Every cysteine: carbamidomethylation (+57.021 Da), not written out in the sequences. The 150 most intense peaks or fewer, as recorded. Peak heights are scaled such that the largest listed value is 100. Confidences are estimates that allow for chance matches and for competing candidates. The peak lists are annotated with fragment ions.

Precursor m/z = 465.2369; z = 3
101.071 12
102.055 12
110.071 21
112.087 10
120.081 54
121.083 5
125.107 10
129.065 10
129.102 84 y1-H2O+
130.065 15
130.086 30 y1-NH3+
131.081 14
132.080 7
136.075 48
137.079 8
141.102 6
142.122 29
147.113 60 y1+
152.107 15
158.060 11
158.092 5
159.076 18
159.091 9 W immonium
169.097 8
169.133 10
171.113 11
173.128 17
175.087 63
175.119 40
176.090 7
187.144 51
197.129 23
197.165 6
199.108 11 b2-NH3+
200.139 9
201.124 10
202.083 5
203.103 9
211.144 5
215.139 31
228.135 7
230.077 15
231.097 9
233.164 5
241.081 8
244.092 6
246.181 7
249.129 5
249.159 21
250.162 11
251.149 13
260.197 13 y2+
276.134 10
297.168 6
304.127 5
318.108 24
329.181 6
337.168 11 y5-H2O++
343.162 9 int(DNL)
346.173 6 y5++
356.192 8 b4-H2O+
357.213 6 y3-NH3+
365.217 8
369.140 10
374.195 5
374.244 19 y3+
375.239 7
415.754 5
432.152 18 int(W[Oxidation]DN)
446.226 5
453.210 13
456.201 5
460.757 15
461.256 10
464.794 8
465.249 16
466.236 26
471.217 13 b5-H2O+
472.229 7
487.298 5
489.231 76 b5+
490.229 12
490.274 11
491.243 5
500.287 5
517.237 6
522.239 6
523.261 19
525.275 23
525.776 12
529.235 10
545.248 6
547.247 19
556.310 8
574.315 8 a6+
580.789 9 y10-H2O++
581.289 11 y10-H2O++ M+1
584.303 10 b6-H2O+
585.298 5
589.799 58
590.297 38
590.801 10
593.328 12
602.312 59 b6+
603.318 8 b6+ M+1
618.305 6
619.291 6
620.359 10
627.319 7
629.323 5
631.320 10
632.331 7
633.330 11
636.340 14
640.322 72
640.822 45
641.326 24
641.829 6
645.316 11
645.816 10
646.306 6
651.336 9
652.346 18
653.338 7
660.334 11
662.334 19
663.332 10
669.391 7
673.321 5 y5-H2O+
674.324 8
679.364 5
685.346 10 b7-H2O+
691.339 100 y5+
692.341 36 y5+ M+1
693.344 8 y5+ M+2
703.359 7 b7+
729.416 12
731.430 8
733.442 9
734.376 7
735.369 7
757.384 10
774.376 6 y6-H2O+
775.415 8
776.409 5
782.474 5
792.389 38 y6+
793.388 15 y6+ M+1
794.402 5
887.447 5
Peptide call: KSASDLTW[Oxidation]DNLK
Certainty: more likely than not
Other candidates: none
Precursor neutral mass: 1392.689 Da

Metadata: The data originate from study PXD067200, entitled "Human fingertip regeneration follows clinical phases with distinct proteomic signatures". Taxon: Homo sapiens. Sample conditions: material: wound fluid; clinical group: fingertip amputation wound; treatment: silicone finger cap. Digestion enzyme: trypsin. Spectrometer: Q Exactive HF.